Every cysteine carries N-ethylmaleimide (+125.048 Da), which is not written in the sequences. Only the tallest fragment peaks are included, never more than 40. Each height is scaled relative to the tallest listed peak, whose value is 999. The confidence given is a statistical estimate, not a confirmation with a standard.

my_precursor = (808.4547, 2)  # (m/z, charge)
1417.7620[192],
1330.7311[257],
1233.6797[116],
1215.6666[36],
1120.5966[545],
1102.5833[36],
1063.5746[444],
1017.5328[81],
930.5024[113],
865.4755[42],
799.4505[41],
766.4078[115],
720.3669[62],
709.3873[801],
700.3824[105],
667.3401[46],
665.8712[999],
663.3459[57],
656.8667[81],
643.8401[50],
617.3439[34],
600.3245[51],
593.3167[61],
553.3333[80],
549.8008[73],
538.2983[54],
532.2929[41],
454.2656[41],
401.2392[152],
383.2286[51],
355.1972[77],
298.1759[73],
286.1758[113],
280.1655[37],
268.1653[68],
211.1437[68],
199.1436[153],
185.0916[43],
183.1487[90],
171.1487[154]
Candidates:
* VVSPLGPTVVEHPATL (99%)
PTMs: none | Formula: C74H122N18O22 | Theoretical neutral mass: 1614.8981 Da | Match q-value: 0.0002 | Precursor neutral mass: 1614.895 Da | Order not shown by the fragments: P7-T8, A14-L16
Assignments: {"401.2392": "y4", "538.2983": "y5", "667.3401": "y6", "766.4078": "y7", "865.4755": "y8", "1063.5746": "y10", "532.2929": "y10^2", "1120.5966": "y11", "1233.6797": "y12", "617.3439": "y12^2", "1330.7311": "y13", "665.8712": "y13^2", "1417.7620": "y14", "709.3873": "y14^2", "199.1436": "b2", "286.1758": "b3", "383.2286": "b4", "553.3333": "b6", "1215.6666": "b12", "656.8667": "b13^2", "1102.5833": "y11-H2O", "700.3824": "y14-H2O^2", "268.1653": "b3-H2O", "171.1487": "a2", "799.4505": "parent-H2O^2", "183.1487": "internal PL-CO", "185.0916": "internal SP", "211.1437": "internal PL", "280.1655": "internal SPL-H2O", "298.1759": "internal SPL", "355.1972": "internal SPLG", "663.3459": "internal PTVVEH"}

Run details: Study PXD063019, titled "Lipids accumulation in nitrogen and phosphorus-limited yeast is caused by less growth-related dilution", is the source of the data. The study covers Yarrowia lipolytica and Rhodotorula toruloides. Recorded for this sample: strain: IFO0880; material: cells; method: label-free data-dependent acquisition, Orbitrap Fusion Lumos. Proteolysis: trypsin. Fragmentation type: HCD.